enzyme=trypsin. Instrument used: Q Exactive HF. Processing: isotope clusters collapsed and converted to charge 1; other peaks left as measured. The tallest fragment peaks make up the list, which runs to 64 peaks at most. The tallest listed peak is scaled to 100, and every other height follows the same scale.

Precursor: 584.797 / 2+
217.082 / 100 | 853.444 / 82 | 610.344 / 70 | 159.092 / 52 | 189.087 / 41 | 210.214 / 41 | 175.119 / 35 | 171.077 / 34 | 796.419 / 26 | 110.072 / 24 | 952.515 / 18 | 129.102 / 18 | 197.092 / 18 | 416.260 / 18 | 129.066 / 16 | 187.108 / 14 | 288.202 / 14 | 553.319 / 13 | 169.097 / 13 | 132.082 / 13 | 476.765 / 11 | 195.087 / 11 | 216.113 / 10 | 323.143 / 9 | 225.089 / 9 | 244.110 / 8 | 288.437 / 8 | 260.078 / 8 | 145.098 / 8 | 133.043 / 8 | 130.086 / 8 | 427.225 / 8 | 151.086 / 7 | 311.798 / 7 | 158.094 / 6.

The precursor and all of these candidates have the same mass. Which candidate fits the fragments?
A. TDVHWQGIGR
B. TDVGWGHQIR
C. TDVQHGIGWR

B

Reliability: secure, 99%
Fragment annotation:
immonium H 110.072
y1-NH3 158.094
immonium W 159.092
y1 175.119
a2 189.087
int GH 195.087
int GW-CO 216.113
b2 217.082
int GW 244.110
y2 288.202
y3 416.260
y7++ 427.225
y8++ 476.765
y4 553.319
y5 610.344
y6 796.419
y7 853.444
y8 952.515